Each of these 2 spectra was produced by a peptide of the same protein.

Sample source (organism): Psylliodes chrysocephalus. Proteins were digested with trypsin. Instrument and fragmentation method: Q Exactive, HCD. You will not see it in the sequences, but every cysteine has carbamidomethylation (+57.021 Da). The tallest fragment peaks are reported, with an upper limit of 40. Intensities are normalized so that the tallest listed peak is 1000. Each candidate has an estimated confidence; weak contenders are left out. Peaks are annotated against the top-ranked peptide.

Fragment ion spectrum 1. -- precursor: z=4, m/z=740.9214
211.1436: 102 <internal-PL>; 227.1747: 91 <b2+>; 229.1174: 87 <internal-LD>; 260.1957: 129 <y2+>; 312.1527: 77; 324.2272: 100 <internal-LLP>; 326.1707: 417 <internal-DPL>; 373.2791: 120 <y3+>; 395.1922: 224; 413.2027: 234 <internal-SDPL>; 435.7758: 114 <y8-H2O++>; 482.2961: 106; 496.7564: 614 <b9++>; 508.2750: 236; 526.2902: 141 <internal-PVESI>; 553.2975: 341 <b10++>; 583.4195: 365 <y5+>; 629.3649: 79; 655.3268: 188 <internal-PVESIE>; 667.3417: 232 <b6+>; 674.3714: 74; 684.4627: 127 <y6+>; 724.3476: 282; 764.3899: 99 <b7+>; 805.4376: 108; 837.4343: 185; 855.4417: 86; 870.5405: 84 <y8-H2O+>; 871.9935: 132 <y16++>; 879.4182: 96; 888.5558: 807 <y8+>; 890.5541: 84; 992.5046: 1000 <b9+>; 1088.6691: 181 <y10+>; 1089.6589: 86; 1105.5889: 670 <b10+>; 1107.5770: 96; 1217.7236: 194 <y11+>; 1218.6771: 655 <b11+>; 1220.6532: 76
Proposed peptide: LLTHSDPLDLLPVESIESIFGTPLILK
Match confidence: 99%

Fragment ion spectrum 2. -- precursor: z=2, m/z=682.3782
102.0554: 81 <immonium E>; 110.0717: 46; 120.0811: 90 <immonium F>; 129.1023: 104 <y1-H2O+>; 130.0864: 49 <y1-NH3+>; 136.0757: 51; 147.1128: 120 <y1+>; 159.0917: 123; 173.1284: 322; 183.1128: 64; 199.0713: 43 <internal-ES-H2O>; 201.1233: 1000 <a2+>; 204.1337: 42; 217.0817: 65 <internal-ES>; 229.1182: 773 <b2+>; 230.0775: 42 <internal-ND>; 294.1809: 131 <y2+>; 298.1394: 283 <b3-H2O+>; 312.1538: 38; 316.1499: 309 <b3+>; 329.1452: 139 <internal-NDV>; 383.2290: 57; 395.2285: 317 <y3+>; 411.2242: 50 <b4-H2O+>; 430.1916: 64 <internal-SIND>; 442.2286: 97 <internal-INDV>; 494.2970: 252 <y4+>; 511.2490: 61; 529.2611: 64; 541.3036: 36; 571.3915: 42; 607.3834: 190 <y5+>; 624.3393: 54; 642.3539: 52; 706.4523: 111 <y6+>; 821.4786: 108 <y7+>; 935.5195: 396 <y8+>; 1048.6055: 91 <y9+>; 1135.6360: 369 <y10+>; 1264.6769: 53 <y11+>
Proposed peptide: VESINDVIVTFK
Match confidence: 99%

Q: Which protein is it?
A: GCS light chain (PSYICH_LOCUS11870, A0A9P0D6B0).

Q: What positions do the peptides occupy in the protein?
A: VESINDVIVTFK (114-125), LLTHSDPLDLLPVESIESIFGTPLILK (206-232).

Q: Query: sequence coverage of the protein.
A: The protein has 259 residues and they cover 39 of them (15%).